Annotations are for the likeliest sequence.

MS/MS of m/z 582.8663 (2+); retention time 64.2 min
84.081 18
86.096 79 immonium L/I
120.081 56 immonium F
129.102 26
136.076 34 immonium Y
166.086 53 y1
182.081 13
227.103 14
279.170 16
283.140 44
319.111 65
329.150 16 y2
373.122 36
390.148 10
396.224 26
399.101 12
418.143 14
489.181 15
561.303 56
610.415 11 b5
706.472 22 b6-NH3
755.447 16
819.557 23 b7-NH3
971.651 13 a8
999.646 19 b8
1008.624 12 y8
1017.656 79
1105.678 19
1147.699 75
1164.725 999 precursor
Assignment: RAILRIIYF
Certainty: 0.99
Close rivals: none
Calculated monoisotopic mass: 1163.7179 Da | Precursor mass error: +0.1 ppm | Explained intensity: 71% | Backbone bonds with an ion: 4 of 8 | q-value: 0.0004 | Source protein: E3 ubiquitin-protein ligase TRIP12 (TRIP12, Q14669) | Location: 860-868 | Order not fixed by the main ion series: A2-R5

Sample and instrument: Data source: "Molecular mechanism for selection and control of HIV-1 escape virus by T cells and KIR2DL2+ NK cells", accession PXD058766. Species in the dataset: Homo sapiens and Human immunodeficiency virus 1. Sample details: strain: CD4.221-C*12:02; material: B lymphoblastoid cells; treatment: HIV-1 NL4-3 PolV472A infection; genotype: virus Pol V472A mutant; time: 3 days post infection; extract: HLA class I peptides (W6/32 immunoprecipitation); fraction: even fraction pool. No protease digestion was performed before the peptides were measured. For these measurements the instrument was Q Exactive HF.